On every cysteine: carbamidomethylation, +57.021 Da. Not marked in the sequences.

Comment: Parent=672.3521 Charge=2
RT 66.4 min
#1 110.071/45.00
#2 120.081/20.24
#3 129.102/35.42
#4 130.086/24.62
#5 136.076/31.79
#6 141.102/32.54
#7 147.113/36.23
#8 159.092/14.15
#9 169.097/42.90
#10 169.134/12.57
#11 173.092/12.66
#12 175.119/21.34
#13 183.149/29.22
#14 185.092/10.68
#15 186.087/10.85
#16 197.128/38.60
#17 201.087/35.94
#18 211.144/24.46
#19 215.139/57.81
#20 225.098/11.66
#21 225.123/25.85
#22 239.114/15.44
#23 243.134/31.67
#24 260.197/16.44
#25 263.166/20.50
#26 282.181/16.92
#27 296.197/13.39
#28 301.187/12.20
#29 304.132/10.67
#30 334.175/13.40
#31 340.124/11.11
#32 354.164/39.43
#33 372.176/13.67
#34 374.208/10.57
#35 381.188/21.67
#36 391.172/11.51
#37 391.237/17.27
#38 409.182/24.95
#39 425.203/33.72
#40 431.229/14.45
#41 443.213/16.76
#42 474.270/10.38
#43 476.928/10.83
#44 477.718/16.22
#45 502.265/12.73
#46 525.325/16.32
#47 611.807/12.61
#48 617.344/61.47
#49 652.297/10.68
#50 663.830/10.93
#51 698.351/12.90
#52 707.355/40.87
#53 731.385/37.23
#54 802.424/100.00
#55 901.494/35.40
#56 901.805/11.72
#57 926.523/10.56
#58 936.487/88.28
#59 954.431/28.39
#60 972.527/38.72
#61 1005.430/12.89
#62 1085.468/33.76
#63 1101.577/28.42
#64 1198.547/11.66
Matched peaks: y1+ at 175.119, a2+ at 215.139, b2-H2O+ at 225.123, b2+ at 243.134, b3-H2O+ at 354.164, b3+ at 372.176, b4-H2O+ at 425.203, b4+ at 443.213, y5+ at 617.344, y6+ at 731.385, y7+ at 802.424, y8+ at 901.494, y9+ at 972.527, y10+ at 1101.577
Call: ELEAVANPIMTR (near certain, 99%)
Mods: none
Formula: C57H98N16O19S
Theoretical neutral mass: 1342.6915 Da
Error: -1.4 ppm
Intensity explained: 34%
Bond coverage: 7 of 11
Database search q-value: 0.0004
Protein: Transcriptional coregulator SSA1 (A0A0F7SQV1)
Stretches of unproven order: E1-L2, P8-T11

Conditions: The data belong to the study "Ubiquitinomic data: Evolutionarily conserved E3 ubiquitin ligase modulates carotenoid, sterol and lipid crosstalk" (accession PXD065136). Sample origin: Phaffia rhodozyma. Conditions of this sample: strain: CBS 6938; material: cells; time: 12 h culture; extract: K-ε-GG ubiquitin remnant peptide enrichment. The digest was prepared with trypsin. Fragmentation: HCD; instrument: Q Exactive HF-X.